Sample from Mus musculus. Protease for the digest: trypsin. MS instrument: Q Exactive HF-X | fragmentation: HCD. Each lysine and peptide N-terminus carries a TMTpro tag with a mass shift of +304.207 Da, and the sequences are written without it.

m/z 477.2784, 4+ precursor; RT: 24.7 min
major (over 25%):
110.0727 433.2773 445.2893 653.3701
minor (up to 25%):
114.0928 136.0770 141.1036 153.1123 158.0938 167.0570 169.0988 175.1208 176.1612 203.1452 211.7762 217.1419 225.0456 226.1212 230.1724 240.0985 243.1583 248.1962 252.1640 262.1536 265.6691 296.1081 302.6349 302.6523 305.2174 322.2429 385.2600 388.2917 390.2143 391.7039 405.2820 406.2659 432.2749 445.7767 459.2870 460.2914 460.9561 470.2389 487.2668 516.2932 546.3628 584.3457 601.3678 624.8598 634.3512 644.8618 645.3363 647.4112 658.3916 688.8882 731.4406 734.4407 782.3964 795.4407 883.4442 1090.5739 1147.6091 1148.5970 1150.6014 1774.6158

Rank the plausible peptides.
#1 QPAGSNQKPQSR (0.99)

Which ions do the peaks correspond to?
175.12 = y1, 262.15 = y2, 390.21 = y3, 487.27 = y4, 460.29 = y5(2+), 624.86 = y8(2+), 653.37 = y9(2+), 688.89 = y10(2+), 433.28 = b1, 601.37 = b3, 658.39 = b4, 158.09 = y1-NH3, 470.24 = y4-NH3, 644.86 = y9-NH3(2+), 584.35 = b3-NH3, 405.28 = a1, 141.10 = PA-CO internal, 169.10 = PA internal, 226.12 = PQ internal, 305.22 = tag ion

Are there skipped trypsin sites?
None.

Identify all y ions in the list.
y1, y2, y3, y4, y5, y8, y9 and y10.

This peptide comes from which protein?
Nucleolar and coiled-body phosphoprotein 1 (Nolc1, E9Q5C9), residues 414 to 425.

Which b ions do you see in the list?
b1, b3 and b4.